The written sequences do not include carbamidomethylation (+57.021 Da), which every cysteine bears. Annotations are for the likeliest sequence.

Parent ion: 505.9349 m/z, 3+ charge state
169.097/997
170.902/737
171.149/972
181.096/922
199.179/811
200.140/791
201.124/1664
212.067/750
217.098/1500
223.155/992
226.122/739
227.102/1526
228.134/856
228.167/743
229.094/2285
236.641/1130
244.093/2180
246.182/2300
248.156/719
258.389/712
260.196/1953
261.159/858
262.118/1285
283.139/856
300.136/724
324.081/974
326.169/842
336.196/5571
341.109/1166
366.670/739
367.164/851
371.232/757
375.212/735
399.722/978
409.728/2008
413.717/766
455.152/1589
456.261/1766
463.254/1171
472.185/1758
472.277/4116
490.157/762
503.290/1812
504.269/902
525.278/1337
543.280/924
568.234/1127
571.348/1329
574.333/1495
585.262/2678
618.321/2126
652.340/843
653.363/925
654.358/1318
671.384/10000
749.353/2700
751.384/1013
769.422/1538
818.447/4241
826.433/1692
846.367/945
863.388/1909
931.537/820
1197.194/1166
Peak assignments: 503.290 (y4); 574.333 (y5 +A); 671.384 (y6 +P); 336.196 (y6++); 818.447 (y7 +F); 409.728 (y7++); 931.537 (y8 +I); 229.094 (b2 +NN); 472.185 (b4 +EN); 585.262 (b5 +L); 654.358 (y6-NH3); 212.067 (b2-NH3); 341.109 (b3-NH3); 455.152 (b4-NH3); 568.234 (b5-NH3); 283.139 (int. PAN); 525.278 (int. PANNK)
Interpretation: NNENLIFPANNKK
Certainty: almost certain, 99%
Modified residues: none
Calculated monoisotopic mass: 1514.7841 Da
Mass error: -0.8 ppm
Stretches of unproven order: E3-N4, N10-K13

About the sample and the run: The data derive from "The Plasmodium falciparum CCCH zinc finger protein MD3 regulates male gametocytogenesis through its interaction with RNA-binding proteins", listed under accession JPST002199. Proteins were digested with trypsin. Acquired with HCD fragmentation.